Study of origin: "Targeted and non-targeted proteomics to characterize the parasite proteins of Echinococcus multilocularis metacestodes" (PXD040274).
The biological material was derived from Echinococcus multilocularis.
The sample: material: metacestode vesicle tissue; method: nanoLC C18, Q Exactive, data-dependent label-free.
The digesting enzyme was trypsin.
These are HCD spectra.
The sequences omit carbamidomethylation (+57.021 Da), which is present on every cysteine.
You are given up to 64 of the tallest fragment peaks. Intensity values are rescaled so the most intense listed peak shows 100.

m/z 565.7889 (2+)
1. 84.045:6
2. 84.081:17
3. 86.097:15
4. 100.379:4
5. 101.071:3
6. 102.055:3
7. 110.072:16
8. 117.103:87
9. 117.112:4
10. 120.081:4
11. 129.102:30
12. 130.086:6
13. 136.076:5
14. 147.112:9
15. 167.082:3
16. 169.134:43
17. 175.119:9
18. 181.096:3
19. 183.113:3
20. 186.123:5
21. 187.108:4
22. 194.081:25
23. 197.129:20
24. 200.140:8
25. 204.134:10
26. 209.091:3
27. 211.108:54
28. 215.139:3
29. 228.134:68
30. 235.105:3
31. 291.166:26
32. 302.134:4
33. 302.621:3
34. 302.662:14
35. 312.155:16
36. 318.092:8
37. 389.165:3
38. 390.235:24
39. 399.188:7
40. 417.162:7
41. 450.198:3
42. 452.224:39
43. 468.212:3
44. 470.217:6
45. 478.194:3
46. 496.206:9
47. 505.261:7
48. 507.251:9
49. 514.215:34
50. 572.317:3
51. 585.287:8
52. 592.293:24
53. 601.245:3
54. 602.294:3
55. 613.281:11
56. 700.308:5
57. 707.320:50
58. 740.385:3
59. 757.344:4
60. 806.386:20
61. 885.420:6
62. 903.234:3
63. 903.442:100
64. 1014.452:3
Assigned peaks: 147.11 y_1, 204.13 y_2, 291.17 y_3, 390.24 y_4, 505.26 y_5, 592.29 y_6, 707.32 y_7, 806.39 y_8, 903.44 y_9, 452.22 y_9++, 228.13 b_2, 129.10 y_1-H2O, 130.09 y_1-NH3, 186.12 y_2-H2O, 187.11 y_2-NH3, 507.25 y_10-H2O++, 211.11 b_2-NH3, 200.14 a_2, 169.13 internal-PV-CO, 197.13 internal-PV, 302.13 internal-VDS, 312.16 internal-PVD, 318.09 internal-DSD, 389.17 internal-SDVS, 399.19 internal-PVDS, 417.16 internal-VDSD, 514.22 internal-PVDSD, 613.28 internal-PVDSDV, 84.05 imm Q-NH3, 84.08 imm K-NH3, 101.07 imm Q
Possible sequences: {"VQPVDSDVSGK": "99%"}
Mods: none | Elemental formula: C47H79N13O19 | Calculated mass: 1129.5615 Da | Mass error: +1.5 ppm | Intensity explained: 71% | From protein: Elongation factor 2 (EmuJ_000865300, A0A068Y960) | Residues: 92-102 | Organism: Echinococcus multilocularis | Precursor neutral mass: 1129.563 Da | Stretches of unproven order: V1-Q2